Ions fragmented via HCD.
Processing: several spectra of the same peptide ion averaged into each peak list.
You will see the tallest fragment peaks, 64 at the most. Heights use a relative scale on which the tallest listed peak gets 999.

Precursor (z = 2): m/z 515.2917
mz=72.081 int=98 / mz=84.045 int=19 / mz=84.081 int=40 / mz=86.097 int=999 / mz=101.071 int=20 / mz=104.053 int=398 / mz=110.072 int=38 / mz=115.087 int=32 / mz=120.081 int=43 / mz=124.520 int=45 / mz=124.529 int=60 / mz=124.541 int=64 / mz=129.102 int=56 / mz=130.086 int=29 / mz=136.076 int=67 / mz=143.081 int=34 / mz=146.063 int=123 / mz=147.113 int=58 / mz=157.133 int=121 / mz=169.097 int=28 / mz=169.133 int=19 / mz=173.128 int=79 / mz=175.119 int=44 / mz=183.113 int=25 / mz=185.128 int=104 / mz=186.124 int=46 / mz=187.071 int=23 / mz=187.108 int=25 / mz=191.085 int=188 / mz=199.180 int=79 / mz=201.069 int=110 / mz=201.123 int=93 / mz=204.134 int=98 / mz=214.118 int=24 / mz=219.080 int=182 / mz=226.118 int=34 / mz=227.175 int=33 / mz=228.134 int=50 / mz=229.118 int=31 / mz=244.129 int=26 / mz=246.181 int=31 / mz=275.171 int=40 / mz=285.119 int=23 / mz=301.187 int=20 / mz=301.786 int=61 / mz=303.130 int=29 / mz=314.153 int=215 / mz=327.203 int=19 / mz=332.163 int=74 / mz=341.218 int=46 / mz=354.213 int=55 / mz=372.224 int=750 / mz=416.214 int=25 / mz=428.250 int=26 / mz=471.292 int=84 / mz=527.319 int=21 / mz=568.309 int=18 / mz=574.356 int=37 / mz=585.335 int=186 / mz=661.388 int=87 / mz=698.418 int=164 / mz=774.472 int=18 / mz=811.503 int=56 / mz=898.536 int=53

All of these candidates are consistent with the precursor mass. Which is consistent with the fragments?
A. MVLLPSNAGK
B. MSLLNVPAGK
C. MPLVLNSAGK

The answer is B, MSLLNVPAGK. Series b and y, matched ions: 4 for A, 11 for B and 4 for C.

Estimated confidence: firm
Identified fragments: {"86.10": "imm. L/I", "372.22": "y(4)", "104.05": "imm. M", "314.15": "b(3)-H2O", "191.09": "a(2)", "585.34": "y(6)", "219.08": "b(2)", "698.42": "y(7)", "201.07": "b(2)-H2O", "204.13": "y(2)", "72.08": "imm. V", "201.12": "internal SL", "471.29": "y(5)", "173.13": "internal SL-CO", "199.18": "internal LL-CO", "332.16": "b(3)", "147.11": "y(1)", "129.10": "y(1)-H2O", "811.50": "y(8)", "354.21": "y(4)-H2O", "898.54": "y(9)", "228.13": "internal LN", "186.12": "y(2)-H2O", "341.22": "internal LLN", "275.17": "y(3)", "84.08": "imm. K-NH3", "226.12": "internal PAG", "227.18": "internal LL", "130.09": "y(1)-NH3", "169.10": "internal PA", "428.25": "internal SLLN", "183.11": "internal SL-H2O", "187.11": "y(2)-NH3", "214.12": "internal NV", "327.20": "internal LNV", "568.31": "y(6)-NH3"}